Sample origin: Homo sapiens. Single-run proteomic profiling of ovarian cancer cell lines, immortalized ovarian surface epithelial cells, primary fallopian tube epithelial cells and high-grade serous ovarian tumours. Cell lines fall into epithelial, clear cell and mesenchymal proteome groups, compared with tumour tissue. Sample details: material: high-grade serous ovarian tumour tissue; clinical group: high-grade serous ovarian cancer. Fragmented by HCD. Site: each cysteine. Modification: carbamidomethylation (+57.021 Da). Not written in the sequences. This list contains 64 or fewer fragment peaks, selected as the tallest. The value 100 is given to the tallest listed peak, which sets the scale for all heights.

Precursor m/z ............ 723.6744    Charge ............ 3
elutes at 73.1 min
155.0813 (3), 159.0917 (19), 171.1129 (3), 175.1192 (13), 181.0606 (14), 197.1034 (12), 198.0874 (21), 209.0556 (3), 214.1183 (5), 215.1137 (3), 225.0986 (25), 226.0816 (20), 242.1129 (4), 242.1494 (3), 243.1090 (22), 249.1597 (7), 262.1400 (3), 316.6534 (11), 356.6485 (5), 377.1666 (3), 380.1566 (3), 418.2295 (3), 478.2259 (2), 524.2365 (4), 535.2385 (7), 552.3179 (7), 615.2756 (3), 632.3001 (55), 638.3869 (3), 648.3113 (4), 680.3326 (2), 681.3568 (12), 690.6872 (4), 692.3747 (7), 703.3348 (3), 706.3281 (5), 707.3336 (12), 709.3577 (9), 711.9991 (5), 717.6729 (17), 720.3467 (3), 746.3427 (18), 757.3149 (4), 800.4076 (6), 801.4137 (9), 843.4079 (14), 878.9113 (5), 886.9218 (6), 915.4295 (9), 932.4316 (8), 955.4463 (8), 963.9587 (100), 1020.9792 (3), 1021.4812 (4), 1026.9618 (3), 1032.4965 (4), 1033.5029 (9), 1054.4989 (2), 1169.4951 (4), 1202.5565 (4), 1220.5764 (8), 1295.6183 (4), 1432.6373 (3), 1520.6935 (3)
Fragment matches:
| m/z | ion |
|---|---|
| 155.08 | internal PG |
| 159.09 | immonium W |
| 175.12 | y1 |
| 215.11 | a2 |
| 225.10 | b2-H2O |
| 226.08 | b2-NH3 |
| 242.11 | internal PGS |
| 243.11 | b2 |
| 316.65 | y6(2+) |
| 380.16 | b4-NH3 |
| 478.23 | y4 |
| 615.28 | y6-NH3 |
| 632.30 | y6 |
| 703.33 | b14-H2O(2+) |
| 717.67 | prec-H2O(3+) |
| 720.35 | b7-NH3 |
| 746.34 | y7 |
| 843.41 | y16(2+) |
| 886.92 | y17(2+) |
| 915.43 | y18(2+) |
| 932.43 | y8 |
| 955.45 | y19-NH3(2+) |
| 963.96 | y19(2+) |
| 1020.98 | y20(2+) |
| 1021.48 | y20(2+) iso1 |
| 1220.58 | b13-NH3 |
| 1432.64 | y14 |
| 1520.69 | b15-NH3 |
Top hit: QNPGSPRPGSTGTWNPGSSER
Estimated confidence: 99%
PTMs: none
Intensity explained: 64%
Protein match: Fibrinogen alpha chain (FGA, P02671)
Observed mass: 2168.001 Da
Residues the ladder does not order: P6-R7, P8-T13, P16-G17, S18-E20